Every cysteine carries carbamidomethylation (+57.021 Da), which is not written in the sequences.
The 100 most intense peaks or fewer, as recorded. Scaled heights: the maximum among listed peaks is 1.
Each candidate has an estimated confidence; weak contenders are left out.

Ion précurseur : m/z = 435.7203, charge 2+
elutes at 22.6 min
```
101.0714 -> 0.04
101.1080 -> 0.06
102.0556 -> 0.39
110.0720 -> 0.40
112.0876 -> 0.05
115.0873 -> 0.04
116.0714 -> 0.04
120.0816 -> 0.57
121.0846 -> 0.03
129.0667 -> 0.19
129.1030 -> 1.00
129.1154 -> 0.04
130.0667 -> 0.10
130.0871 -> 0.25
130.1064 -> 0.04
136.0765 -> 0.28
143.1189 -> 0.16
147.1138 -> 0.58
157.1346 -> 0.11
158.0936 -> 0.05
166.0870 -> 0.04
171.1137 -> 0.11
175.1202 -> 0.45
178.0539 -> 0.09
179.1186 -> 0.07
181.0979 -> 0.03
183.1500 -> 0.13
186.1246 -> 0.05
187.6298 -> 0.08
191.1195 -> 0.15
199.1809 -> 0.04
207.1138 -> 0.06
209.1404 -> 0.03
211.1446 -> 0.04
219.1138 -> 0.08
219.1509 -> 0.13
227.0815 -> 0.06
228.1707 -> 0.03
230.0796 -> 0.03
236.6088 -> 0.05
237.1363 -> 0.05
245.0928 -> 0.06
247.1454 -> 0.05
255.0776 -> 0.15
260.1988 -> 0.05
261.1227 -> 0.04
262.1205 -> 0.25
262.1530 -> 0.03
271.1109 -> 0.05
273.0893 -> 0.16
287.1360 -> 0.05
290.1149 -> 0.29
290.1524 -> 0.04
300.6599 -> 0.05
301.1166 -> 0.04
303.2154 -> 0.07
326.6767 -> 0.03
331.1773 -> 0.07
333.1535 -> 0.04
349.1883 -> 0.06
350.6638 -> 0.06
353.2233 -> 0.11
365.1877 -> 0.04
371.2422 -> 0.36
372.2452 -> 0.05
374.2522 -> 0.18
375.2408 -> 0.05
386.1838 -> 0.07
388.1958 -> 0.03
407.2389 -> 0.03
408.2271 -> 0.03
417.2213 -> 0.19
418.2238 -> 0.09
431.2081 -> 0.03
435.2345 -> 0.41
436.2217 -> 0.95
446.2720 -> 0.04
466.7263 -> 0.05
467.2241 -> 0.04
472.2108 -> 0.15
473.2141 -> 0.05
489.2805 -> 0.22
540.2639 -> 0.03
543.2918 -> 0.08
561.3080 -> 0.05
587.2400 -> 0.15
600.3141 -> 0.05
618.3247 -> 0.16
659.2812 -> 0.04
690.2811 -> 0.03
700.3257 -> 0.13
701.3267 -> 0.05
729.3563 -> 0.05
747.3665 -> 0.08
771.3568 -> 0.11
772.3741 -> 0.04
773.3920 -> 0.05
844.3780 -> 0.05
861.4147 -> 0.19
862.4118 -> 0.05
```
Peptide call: VALDHCR 0.98
Explained intensity: 16%; Cleavages seen: 5 of 6; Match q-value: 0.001; Observed mass: 869.426 Da; Order taken from the database: H5-C6
Fragment matches: {"110.0720": "immonium H", "112.0876": "immonium R-NH3", "129.1154": "immonium R", "143.1189": "a(2)", "158.0936": "y(1)-NH3", "171.1137": "b(2)", "175.1202": "y(1)", "350.6638": "y(5) 2+", "386.1838": "y(6) 2+", "472.2108": "y(3)", "473.2141": "y(3) iso1", "587.2400": "y(4)", "700.3257": "y(5)", "701.3267": "y(5) iso1", "771.3568": "y(6)"}
Further peaks fit a co-eluting peptide: KVFANEEDAKR, charge 3, m/z 436.23; its peaks: b(2) 228.1707, y(2) 303.2154, y(3) 374.2522, b(3) 375.2408, y(4) 489.2805, y(5) 618.3247, y(6) 747.3665, y(7) 861.4147

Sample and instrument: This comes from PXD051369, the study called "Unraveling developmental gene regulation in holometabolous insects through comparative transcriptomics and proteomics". Source species: Bombyx mori. Sample conditions: material: whole animal; time: egg, freshly laid (white); stage: egg. Proteins were subjected to digestion with trypsin. Spectra from Orbitrap Exploris 480, fragmentation method HCD.